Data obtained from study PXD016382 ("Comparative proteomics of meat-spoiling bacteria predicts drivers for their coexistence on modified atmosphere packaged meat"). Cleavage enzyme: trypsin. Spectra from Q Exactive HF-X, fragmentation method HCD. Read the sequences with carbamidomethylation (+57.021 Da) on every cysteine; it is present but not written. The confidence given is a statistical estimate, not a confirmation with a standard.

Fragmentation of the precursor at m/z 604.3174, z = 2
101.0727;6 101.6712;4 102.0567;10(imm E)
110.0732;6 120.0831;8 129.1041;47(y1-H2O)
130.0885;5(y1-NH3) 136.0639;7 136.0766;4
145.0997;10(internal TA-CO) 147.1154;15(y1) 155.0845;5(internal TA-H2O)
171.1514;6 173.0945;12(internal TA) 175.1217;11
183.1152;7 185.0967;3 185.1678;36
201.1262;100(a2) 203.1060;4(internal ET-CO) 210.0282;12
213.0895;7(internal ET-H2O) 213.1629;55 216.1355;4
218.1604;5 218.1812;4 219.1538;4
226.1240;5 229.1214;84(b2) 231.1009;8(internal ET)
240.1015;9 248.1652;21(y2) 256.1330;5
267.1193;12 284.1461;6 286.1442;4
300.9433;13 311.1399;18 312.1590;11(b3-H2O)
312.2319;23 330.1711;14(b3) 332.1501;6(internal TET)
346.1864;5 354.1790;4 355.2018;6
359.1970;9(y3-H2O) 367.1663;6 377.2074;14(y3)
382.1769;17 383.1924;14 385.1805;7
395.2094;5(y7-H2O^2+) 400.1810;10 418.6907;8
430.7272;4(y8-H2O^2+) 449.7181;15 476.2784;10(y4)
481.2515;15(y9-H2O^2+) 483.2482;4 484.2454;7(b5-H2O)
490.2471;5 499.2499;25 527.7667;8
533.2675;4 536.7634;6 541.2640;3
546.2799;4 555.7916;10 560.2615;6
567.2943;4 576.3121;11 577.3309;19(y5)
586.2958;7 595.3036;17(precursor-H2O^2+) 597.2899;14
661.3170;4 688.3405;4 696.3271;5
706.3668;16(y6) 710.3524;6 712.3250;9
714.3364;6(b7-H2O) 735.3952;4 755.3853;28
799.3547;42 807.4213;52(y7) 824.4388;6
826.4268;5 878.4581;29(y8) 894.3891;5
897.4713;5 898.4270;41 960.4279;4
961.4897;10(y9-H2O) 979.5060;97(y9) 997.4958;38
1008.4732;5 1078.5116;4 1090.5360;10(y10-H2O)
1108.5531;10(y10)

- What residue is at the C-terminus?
  Lysine [K].

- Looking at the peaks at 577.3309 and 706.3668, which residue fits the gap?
  With a residue mass of 129.0426, glutamate (E) matches the gap of 129.0359.

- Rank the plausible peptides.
  VETATETVETK 99%

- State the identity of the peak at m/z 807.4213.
  You are looking at y7 at m/z 807.4213, which corresponds to the last 7 residues (TETVETK), charge 1+.